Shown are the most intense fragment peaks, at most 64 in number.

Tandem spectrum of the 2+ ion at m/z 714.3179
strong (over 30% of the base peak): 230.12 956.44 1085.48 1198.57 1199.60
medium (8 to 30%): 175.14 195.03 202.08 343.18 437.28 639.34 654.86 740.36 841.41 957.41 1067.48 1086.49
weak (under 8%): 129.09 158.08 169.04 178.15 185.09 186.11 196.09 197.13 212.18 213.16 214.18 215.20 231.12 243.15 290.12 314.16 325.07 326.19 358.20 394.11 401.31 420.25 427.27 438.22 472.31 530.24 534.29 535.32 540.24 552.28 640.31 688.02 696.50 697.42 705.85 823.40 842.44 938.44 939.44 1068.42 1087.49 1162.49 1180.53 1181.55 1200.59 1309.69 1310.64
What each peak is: 175.14 (y1 +R), 290.12 (y2 +D), 437.28 (y3 +F), 552.28 (y4 +D), 639.34 (y5 +S), 740.36 (y6 +T), 841.41 (y7 +T), 956.44 (y8 +D), 1085.48 (y9 +E), 1198.57 (y10 +I), 230.12 (b2 +TQ), 343.18 (b3 +I), 472.31 (b4 +E), 420.25 (y3-NH3), 823.40 (y7-H2O), 938.44 (y8-H2O), 1067.48 (y9-H2O), 1180.53 (y10-H2O), 1309.69 (y11-NH3), 654.86 (y11-H2O 2+), 212.18 (b2-H2O), 325.07 (b3-H2O), 326.19 (b3-NH3), 202.08 (a2), 438.22 (y3 iso1), 640.31 (y5 iso1), 842.44 (y7 iso1), 957.41 (y8 iso1), 1086.49 (y9 iso1), 1199.60 (y10 iso1), 1310.64 (y11-NH3 iso1)
Possible sequences: {"TQIEDTTSDFDR": "near certain"}
Molecular formula: C58H90N16O26; Theoretical neutral mass: 1426.6212 Da; Precursor mass error: +0.0 ppm; Explained intensity: 82%; Bond coverage: 10 of 11; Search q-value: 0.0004; Organism: Ruminiclostridium cellulolyticum; Order taken from the database: T1-Q2

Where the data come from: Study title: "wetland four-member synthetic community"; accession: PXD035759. Sample details: organism: Ruminiclostridium cellulolyticum + Desulfovibrio vulgaris + Methanospirillum hungatei + Methanosaeta concilii; strain: H10 + Hildenborough + JF-1 + GP6; material: cells (quad-culture cell pellet); medium: modified VM medium with 10 g/L cellulose. The digest was prepared with trypsin. Acquisition: HCD on LTQ Orbitrap Elite. MS2 resolution: low (0.5 m/z tolerance).